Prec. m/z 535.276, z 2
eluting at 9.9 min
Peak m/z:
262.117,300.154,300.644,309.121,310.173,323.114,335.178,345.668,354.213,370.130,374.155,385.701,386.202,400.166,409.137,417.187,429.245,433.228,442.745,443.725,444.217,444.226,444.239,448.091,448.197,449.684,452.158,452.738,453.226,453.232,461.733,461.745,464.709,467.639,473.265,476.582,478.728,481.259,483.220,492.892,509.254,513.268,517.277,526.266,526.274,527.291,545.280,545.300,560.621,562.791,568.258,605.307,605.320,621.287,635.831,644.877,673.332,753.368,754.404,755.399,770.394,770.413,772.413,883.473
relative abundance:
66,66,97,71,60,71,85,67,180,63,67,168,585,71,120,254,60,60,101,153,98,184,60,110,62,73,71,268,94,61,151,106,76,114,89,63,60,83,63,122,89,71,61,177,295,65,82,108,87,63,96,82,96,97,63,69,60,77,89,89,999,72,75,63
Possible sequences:
#1 EGLPQKHNF [confident, 99%]
Modified residues: none; Theoretical neutral mass: 1068.5352 Da; Bond coverage: 6 of 8; Protein: Afamin (Afm, O89020); Position in protein: 102-110; Protein's organism: Mus musculus; Stretches of unproven order: E1-G2, H7-N8
Peak annotations: y2-H2O 262.117, b3 300.154, int. PQK 354.213, y6^2 385.701, y3-NH3 400.166, y3 417.187, b8-H2O^2 443.725, b8-NH3^2 444.226, b8^2 452.738, precursor-H2O^2 526.266, y4 545.280, y5 673.332, y6-NH3 753.368, y6 770.394, b7-H2O 772.413, y7 883.473

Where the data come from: Origin (species): Mus musculus. The sample: material: plasma; extract: endogenous peptide extract. No protease digestion was performed before the peptides were measured. Note that the instrument was timsTOF HT.